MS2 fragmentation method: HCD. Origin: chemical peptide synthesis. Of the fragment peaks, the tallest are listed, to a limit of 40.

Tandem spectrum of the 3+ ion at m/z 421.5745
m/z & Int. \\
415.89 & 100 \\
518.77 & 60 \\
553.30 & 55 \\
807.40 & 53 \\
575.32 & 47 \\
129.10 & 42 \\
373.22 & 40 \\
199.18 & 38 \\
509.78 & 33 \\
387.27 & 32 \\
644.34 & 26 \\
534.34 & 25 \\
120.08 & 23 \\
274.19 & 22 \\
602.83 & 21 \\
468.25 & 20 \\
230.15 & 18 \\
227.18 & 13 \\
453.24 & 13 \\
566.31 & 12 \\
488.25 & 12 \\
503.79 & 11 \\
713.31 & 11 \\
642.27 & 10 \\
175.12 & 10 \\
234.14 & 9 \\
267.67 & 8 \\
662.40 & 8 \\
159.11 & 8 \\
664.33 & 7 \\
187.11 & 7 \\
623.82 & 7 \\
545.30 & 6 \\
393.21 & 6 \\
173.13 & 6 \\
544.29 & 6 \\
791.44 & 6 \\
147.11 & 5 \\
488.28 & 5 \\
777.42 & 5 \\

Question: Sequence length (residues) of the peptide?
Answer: The peptide is 11 residues long.

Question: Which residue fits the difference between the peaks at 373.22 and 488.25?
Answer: The separation is 115.03, consistent with aspartate (D) at residue mass 115.03.

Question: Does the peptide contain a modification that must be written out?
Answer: No reportable modification.

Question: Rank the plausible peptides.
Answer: ILTKYGVDPTR 99%

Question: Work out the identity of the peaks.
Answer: 175.12 [y1], 199.18 [a2], 227.18 [b2], 230.15 [int TK], 373.22 [y3], 393.21 [int TKY], 468.25 [y8^2], 488.25 [y4], 518.77 [y9^2], 566.31 [y10-18^2], 575.32 [y10^2], 644.34 [y6], 807.40 [y7]

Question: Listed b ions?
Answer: b2.

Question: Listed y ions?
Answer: y1, y3, y4, y6, y7, y8, y9 and y10.

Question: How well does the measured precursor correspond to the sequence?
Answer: By calculation the m/z is 421.5750, which means an error of -1.1 ppm.